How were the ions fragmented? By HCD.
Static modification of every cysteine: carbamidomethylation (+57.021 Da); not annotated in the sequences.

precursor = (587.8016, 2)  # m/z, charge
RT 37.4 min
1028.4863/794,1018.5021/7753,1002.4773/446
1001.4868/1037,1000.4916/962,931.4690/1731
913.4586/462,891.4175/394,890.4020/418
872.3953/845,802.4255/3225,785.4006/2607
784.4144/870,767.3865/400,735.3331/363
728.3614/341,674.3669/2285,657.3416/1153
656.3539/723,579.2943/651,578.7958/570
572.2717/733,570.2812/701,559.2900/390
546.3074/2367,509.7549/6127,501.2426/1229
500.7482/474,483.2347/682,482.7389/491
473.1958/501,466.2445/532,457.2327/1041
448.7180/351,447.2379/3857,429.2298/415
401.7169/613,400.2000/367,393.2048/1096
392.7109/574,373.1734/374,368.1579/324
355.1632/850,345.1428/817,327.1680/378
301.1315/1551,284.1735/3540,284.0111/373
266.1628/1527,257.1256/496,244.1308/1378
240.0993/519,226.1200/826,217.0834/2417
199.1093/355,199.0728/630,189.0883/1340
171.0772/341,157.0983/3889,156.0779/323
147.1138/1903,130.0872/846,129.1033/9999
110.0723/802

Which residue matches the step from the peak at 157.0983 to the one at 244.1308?
The observed gap, 87.0325, agrees with the residue mass of serine (S), 87.0320.

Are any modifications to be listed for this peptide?
No, nothing to report.

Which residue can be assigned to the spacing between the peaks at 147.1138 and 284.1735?
Taking the difference yields 137.0597, in agreement with histidine (H), residue mass 137.0589.

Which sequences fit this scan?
{"GVSEQQVYHK": 0.99}

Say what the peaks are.
a2+ = 129.1033; y8+ = 1018.5021; y8++ = 509.7549; b2+ = 157.0983; y3+ = 447.2379; y2+ = 284.1735; y6+ = 802.4255; y6-NH3+ = 785.4006; int(SE) = 217.0834; y4+ = 546.3074; y5+ = 674.3669; y1+ = 147.1138; y7+ = 931.4690; int(YH) = 301.1315; y2-H2O+ = 266.1628; b3+ = 244.1308; int(SE-CO) = 189.0883; y8-NH3++ = 501.2426; y5-NH3+ = 657.3416; y6-NH3++ = 393.2048; y7-H2O++ = 457.2327; y8-H2O+ 13C = 1001.4868; y8-H2O+ = 1000.4916; b4-H2O+ = 355.1632; y1-NH3+ = 130.0872; b3-H2O+ = 226.1200; int(SEQ) = 345.1428; imm(H) = 110.0723; b9+ = 1028.4863; precursor-H2O++ 13C = 579.2943; int(SE-H2O) = 199.0728; y6++ = 401.7169; precursor-H2O++ = 578.7958; int(QQ) = 257.1256; y8-H2O++ = 500.7482; y7-H2O+ = 913.4586; y3-H2O+ = 429.2298; y9++ = 559.2900; b4+ = 373.1734; int(VYH) = 400.2000; b7+ = 728.3614

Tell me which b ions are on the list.
b2, b3, b4, b7 and b9.

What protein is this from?
Poly(A)-specific ribonuclease PNLDC1 (PNLDC1, Q8NA58), residues 432 to 441.